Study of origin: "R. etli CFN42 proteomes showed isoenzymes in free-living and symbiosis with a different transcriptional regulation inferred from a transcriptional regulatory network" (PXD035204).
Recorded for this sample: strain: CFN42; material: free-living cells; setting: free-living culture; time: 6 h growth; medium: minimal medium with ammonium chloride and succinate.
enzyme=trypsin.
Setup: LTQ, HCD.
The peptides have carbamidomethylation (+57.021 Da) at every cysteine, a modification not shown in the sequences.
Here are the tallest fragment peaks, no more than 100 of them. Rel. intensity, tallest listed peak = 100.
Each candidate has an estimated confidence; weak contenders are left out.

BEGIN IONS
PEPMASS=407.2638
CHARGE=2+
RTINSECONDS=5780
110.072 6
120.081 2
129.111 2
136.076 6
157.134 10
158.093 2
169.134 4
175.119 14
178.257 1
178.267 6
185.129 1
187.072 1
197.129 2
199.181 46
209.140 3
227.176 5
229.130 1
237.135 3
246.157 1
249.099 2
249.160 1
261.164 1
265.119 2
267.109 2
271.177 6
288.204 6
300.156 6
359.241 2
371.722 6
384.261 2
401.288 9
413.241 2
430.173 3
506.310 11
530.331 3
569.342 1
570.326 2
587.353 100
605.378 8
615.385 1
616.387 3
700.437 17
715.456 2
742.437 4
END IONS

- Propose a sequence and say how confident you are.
  LIGEILR
Posterior probability: 98%
Also possible: none close

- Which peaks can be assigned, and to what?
  y1-NH3 at 158.093, y1 at 175.119, int(GE) at 187.072, a2 at 199.181, b2 at 227.176, y2-NH3 at 271.177, y2 at 288.204, int(IGE) at 300.156, y3-NH3 at 384.261, y3 at 401.288, b4 at 413.241, y4 at 530.331, y5-H2O at 569.342, y5-NH3 at 570.326, y5 at 587.353, y6 at 700.437
Likely interfering peptide: ALYEHVFLAR (3+, m/z 406.89): b2 at 185.129, y2 at 246.157, y3 at 359.241, y4 at 506.310, y5 at 605.378, y6 at 742.437